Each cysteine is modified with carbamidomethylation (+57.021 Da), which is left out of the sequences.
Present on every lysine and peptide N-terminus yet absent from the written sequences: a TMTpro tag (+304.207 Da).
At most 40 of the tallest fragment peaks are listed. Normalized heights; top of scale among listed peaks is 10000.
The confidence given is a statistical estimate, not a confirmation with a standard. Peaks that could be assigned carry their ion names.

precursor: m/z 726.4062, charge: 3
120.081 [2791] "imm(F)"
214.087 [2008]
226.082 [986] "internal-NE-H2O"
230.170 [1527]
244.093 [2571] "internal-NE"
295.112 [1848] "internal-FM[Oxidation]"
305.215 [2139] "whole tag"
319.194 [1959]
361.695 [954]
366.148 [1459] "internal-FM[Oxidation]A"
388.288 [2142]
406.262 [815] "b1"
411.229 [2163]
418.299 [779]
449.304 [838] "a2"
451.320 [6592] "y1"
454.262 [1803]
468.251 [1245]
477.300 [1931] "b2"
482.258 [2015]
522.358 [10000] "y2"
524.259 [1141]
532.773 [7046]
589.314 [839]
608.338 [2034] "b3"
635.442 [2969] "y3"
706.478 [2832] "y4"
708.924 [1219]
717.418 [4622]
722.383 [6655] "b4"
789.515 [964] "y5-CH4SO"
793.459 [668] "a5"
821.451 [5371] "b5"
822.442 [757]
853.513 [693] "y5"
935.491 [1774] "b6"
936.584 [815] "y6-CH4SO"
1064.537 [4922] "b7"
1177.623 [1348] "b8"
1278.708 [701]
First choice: TAMNVNEIFM[Oxidation]AIAK
Est. probability: 99%
Monoisotopic mass: 2176.1881 Da
Mass error: +4.0 ppm
Bonds covered: 13 of 13
Protein's organism: Homo sapiens
Neutral mass: 2176.197 Da

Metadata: Conditions of this sample: organism: Homo sapiens; influenza A virus; strain: A549; material: cells; fraction: F14. Proteolytic enzyme: trypsin. The technique used to fragment the peptides was HCD.